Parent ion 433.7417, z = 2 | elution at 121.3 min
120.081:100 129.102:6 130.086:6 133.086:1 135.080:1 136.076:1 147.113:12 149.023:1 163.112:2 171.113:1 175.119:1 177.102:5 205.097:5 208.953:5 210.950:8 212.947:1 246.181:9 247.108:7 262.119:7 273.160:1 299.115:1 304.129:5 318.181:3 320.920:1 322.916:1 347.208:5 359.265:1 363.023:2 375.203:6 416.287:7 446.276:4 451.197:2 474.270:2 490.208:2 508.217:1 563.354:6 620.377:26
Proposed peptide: [Acetyl]-GFGFGLVK
Confidence: 0.85
Other candidates: n/a
PTMs: acetylation on the N-terminus
Calculated monoisotopic mass: 865.4698 Da
Mass error: -1.1 ppm
Backbone bonds with an ion: 6 of 7
From protein: Non-selective voltage-gated ion channel VDAC2 (VDAC2, P45880)
Location: 32-39
Neutral mass: 865.469 Da
Order taken from the database: G1-F2
Marked peaks: [(120.081, "F immonium"), (620.377, "y6"), (147.113, "y1"), (246.181, "y2"), (416.287, "y4"), (262.119, "GFG internal"), (247.108, "b2"), (563.354, "y5"), (130.086, "y1-NH3"), (129.102, "y1-H2O"), (375.203, "GFGL internal"), (304.129, "b3"), (177.102, "FG-CO internal"), (205.097, "FG internal"), (318.181, "FGL internal"), (451.197, "b4"), (490.208, "b5-H2O"), (508.217, "b5"), (359.265, "y3"), (171.113, "GL internal")]

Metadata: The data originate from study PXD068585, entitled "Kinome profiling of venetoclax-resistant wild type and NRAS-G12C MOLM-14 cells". The sample analysed here came from Homo sapiens. The sample: strain: MOLM-14; material: cells; genotype: NRAS G12C; extract: multiplexed kinase inhibitor bead enrichment. Proteolysis: trypsin. The measurements used Q Exactive HF as the mass spectrometer and HCD for fragmentation.